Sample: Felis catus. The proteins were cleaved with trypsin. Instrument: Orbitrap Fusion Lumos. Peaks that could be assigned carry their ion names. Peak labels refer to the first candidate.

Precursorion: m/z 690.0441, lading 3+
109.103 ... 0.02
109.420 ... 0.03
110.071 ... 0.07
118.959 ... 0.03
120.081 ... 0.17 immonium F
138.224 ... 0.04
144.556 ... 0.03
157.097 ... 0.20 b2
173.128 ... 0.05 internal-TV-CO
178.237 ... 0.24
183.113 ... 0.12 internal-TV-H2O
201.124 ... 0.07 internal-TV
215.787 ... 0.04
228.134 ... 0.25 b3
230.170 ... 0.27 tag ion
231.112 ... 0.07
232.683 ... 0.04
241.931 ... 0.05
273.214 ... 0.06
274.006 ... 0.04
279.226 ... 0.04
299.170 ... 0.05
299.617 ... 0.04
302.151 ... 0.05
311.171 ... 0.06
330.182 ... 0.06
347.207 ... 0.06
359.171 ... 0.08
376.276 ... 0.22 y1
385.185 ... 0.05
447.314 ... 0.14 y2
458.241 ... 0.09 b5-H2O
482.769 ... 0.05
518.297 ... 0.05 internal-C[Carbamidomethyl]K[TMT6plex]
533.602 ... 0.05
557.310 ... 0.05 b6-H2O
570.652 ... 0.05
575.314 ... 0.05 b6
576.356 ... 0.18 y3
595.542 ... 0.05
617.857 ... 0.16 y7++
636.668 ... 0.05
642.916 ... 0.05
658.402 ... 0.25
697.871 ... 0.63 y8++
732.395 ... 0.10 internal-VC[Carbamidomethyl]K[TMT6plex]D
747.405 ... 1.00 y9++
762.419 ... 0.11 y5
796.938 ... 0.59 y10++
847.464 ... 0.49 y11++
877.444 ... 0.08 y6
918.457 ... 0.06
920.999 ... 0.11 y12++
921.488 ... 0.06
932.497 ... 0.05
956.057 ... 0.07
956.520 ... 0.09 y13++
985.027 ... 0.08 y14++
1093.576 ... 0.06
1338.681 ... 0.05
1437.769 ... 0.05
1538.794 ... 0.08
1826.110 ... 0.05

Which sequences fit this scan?
1. VGAFTVVC[Carbamidomethyl]K[TMT6plex]DADEAK[TMT6plex]	almost certain

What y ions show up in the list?
y1, y2, y3, y5, y6, y7, y8, y9, y10, y11, y12, y13 and y14.

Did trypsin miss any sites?
Missed sites: 1, after K9.